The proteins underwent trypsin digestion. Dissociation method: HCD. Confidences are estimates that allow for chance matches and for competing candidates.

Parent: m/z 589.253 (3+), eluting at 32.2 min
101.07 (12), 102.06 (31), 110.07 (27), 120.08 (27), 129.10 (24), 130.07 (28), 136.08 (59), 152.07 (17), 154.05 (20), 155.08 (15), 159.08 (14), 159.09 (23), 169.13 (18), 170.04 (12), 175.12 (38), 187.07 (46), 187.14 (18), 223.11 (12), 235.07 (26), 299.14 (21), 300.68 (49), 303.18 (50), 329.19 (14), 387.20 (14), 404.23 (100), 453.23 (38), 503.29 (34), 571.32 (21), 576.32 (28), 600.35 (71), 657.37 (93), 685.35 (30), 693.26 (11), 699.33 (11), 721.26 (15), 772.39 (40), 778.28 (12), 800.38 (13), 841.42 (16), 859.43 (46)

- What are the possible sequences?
  SM[Oxidation]QDGWGESDGPVTGAR
ID confidence: near certain, 99%

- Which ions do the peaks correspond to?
  404.23 (y4+), 657.37 (y7+), 600.35 (y6+), 303.18 (y3+), 300.68 (y6++), 187.07 (internal-GE), 859.43 (y9+), 772.39 (y8+), 175.12 (y1+), 503.29 (y5+), 102.06 (imm. E), 235.07 (b2+), 159.09 (imm. W), 841.42 (y9-H2O+), 721.26 (b6+), 155.08 (internal-GP), 387.20 (y4-NH3+), 159.08 (internal-TG), 329.19 (y7++), 101.07 (imm. Q), 778.28 (b7+), 693.26 (a6+)

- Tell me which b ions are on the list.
  b2, b6 and b7.

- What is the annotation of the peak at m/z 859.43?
  m/z: 859.43 | Ion: y9+ | Description: the last 9 residues (SDGPVTGAR), charge 1+

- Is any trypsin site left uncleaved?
  No, none.